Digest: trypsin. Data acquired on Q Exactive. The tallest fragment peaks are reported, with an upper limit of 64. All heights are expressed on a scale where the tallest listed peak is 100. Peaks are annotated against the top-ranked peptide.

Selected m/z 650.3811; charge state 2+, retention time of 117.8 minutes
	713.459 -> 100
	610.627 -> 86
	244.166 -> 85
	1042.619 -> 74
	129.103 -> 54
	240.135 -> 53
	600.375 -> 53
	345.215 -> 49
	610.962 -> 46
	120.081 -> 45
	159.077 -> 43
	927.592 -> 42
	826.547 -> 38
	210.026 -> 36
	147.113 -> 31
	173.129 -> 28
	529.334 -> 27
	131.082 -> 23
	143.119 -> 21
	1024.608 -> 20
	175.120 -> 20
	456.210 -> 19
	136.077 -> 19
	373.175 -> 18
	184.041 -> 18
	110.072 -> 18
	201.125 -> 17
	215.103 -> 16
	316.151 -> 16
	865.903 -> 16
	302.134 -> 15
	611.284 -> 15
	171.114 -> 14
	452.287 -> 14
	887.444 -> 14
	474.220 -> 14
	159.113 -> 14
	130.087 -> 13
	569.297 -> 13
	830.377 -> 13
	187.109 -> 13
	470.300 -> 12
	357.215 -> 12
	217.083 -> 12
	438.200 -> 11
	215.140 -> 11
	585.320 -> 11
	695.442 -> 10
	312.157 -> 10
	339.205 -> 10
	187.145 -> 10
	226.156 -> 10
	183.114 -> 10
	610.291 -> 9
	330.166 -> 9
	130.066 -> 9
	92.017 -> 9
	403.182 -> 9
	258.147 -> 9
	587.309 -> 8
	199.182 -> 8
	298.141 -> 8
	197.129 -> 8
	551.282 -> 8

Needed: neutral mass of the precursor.
A neutral mass of 1298.748 Da follows from (m/z − 1.00728) × 2.

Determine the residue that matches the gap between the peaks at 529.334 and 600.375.
A gap of 71.041 fits alanine (A), residue mass 71.037.

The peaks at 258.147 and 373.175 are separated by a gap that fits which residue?
The spacing of 115.028 matches aspartate (D), whose residue mass is 115.027.

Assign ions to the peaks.
- 147.113: y1 +K
- 244.166: y2 +P
- 345.215: y3 +T
- 529.334: y5 +AL
- 600.375: y6 +A
- 713.459: y7 +I
- 826.547: y8 +I
- 927.592: y9 +T
- 1042.619: y10 +D
- 159.077: b2 +AS
- 258.147: b3 +V
- 373.175: b4 +D
- 474.220: b5 +T
- 587.309: b6 +I
- 129.103: y1-H2O
- 130.087: y1-NH3
- 226.156: y2-H2O
- 695.442: y7-H2O
- 1024.608: y10-H2O
- 240.135: b3-H2O
- 456.210: b5-H2O
- 569.297: b6-H2O
- 131.082: a2
- 159.113: internal SV-CO
- 187.109: internal SV
- 187.145: internal TI-CO
- 197.129: internal TI-H2O
- 215.103: internal VD
- 215.140: internal TI
- 217.083: internal DT
- 298.141: internal VDT-H2O
- 302.134: internal SVD
- 312.157: internal DTI-H2O
- 316.151: internal VDT
- 330.166: internal DTI
- 357.215: internal AALT
- 403.182: internal SVDT

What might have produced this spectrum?
1. ASVDTIIAALTPK | 0.99

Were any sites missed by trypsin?
None present.

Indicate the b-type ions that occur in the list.
b2, b3, b4, b5 and b6.

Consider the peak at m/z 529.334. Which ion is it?
At m/z 529.334: y5, corresponding to the last 5 residues (ALTPK), charge 1+.